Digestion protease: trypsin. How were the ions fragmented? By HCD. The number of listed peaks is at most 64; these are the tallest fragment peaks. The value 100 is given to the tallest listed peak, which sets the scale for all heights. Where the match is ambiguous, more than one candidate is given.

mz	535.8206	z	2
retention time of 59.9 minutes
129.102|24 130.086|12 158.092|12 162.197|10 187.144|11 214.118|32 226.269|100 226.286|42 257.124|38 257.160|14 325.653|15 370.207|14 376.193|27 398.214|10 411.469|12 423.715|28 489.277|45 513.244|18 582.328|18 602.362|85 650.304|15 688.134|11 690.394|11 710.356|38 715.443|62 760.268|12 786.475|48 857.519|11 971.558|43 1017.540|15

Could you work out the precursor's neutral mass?
By the relation M = (m/z − 1.00728) × 2, M is 1069.627 Da.

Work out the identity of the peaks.
376.193 → y3
489.277 → y4
602.362 → y5
715.443 → y6
786.475 → y7
857.519 → y8
971.558 → y10
214.118 → b3
158.092 → y1-NH3
129.102 → a2
257.124 → int(GGAA)

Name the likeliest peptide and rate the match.
1. VGGAAILLSNR | 99%

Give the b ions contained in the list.
b3.

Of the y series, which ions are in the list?
y3, y4, y5, y6, y7, y8 and y10.

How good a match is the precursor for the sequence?
Calculated m/z: 535.8195; error: +2.1 ppm.